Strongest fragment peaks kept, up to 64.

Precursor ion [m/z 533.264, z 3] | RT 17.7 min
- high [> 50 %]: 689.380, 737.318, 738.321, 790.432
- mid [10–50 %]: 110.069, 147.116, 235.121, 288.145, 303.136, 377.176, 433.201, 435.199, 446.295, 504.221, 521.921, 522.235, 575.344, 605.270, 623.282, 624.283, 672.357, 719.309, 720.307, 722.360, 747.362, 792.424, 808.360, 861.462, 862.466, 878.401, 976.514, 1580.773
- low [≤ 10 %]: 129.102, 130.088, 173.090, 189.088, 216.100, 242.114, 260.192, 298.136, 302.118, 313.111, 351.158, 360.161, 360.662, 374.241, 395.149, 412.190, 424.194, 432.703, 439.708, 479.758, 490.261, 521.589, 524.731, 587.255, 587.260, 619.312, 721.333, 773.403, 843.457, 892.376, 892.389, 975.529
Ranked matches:
  HPAESTNATNESVLK - very high, 99%
Modified residues: none
Elemental formula: C66H108N20O26
Theoretical neutral mass: 1596.7744 Da
Matched intensity: 60%
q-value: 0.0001
Precursor neutral mass: 1596.770 Da
Order not fixed by the main ion series: H1-P2, A3-E4, S12-V13, L14-K15
Marked peaks: {"y2 +LK": 260.192, "y4 +SV": 446.295, "y5 +E": 575.344, "y6 +N": 689.380, "y7 +T": 790.432, "y8 +A": 861.462, "y9 +N": 975.529, "b2 +HP": 235.121, "b4 +AE": 435.199, "b5 +S": 522.235, "b6 +T": 623.282, "b7 +N": 737.318, "b8 +A": 808.360, "y1-H2O": 129.102, "y1-NH3": 130.088, "y6-NH3": 672.357, "y7-NH3": 773.403, "y8-H2O": 843.457, "y14-NH3++": 722.360, "b3-H2O": 288.145, "b5-H2O": 504.221, "b6-H2O": 605.270, "b6-H2O++": 303.136, "b7-H2O": 719.309, "b7-NH3": 720.307, "b7-H2O++": 360.161, "b9-NH3": 892.376, "AT internal": 173.090, "ST internal": 189.088, "TN internal": 216.100, "imm. H": 110.069}

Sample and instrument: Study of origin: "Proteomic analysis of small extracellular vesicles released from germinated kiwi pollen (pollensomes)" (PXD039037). The sample was prepared from Actinidia chinensis. Experimental condition: material: extracellular vesicles from pollen; treatment: germinated pollen; medium: germination medium (10% sucrose, boric acid, calcium nitrate). Protease: trypsin. Data acquired on TripleTOF 6600.